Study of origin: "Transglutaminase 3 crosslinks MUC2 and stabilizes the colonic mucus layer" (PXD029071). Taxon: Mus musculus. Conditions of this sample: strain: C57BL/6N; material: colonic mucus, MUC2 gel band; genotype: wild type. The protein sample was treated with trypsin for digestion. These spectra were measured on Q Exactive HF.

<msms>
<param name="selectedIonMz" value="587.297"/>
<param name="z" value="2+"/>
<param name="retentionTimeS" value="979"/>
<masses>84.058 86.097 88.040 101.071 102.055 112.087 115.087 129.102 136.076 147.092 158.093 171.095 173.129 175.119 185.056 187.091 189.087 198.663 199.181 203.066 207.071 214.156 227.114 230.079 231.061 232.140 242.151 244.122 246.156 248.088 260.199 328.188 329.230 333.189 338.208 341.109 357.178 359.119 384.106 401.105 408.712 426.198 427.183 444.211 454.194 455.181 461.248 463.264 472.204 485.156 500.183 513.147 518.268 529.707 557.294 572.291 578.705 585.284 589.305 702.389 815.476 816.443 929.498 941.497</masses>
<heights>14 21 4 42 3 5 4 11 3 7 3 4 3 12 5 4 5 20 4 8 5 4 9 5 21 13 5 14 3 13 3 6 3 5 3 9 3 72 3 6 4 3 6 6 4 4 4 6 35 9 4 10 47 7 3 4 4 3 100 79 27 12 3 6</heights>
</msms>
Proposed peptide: DDQLIAGQSAR
Estimated probability: 0.99
Modifications: none
Calculated mass: 1172.5786 Da
Explained intensity: 69%
Backbone bonds with an ion: 9 of 10
Measured neutral mass: 1172.579 Da
Specificity: one end was not made by the enzyme
Fragment annotation:
- 175.119: y1 +R
- 246.156: y2 +A
- 333.189: y3 +S
- 461.248: y4 +Q
- 518.268: y5 +G
- 589.305: y6 +A
- 702.389: y7 +I
- 815.476: y8 +L
- 231.061: b2 +DD
- 359.119: b3 +Q
- 472.204: b4 +L
- 585.284: b5 +I
- 158.093: y1-NH3
- 463.264: y9-H2O^2+
- 341.109: b3-H2O
- 454.194: b4-H2O
- 455.181: b4-NH3
- 88.040: a1
- 203.066: a2
- 444.211: a4
- 557.294: a5
- 214.156: internal-QL-CO
- 242.151: internal-QL
- 357.178: internal-DQL
- 86.097: Imm-L/I
- 101.071: Imm-Q
- 112.087: Imm-R-NH3